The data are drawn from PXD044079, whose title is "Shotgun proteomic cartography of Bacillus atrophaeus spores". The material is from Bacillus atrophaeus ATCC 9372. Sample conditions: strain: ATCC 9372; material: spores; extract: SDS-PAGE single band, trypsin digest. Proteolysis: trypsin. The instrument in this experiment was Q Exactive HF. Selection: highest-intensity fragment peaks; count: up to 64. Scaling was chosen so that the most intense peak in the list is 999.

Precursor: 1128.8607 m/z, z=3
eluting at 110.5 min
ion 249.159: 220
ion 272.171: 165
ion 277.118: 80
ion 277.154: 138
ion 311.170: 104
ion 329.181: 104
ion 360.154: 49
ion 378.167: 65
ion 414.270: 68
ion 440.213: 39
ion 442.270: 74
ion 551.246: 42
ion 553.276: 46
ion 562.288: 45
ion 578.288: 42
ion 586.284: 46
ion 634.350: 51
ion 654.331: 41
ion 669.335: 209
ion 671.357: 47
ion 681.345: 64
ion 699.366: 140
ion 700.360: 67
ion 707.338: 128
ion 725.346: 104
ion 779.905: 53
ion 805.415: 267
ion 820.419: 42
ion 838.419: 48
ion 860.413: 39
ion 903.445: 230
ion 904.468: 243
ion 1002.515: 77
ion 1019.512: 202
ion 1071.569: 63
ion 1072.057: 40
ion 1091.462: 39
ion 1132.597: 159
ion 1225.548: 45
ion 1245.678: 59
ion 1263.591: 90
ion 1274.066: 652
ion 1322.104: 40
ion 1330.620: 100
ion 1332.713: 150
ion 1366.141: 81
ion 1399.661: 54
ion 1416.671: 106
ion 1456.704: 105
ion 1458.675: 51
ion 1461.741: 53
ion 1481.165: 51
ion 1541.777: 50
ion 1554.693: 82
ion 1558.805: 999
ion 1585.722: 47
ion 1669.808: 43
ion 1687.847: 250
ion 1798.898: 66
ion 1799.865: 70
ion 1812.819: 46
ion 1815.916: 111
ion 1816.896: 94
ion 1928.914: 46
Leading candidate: YIFETALPGSLENDQVEGPNGEVPHPFSYR and a sodium ion in place of a proton (+21.982 Da), position not fixed by the fragments
Probability: 0.40
Fragment ions: 669.34 -> y5 | 903.45 -> y7 | 1002.52 -> y8 | 1399.66 -> y12 | 1456.70 -> y13 | 1585.72 -> y14 | 1225.55 -> y22^2 | 1274.07 -> y23^2 | 1330.62 -> y24^2 | 1366.14 -> y25^2 | 1416.67 -> y26^2 | 1481.17 -> y27^2 | 1554.69 -> y28^2 | 277.15 -> b2 | 553.28 -> b4 | 725.35 -> b6 | 838.42 -> b7 | 1799.87 -> b16 | 1928.91 -> b17 | 586.28 -> y10-NH3^2 | 1322.10 -> y24-NH3^2 | 707.34 -> b6-H2O | 820.42 -> b7-H2O | 249.16 -> a2 | 360.15 -> int FET-H2O | 378.17 -> int FET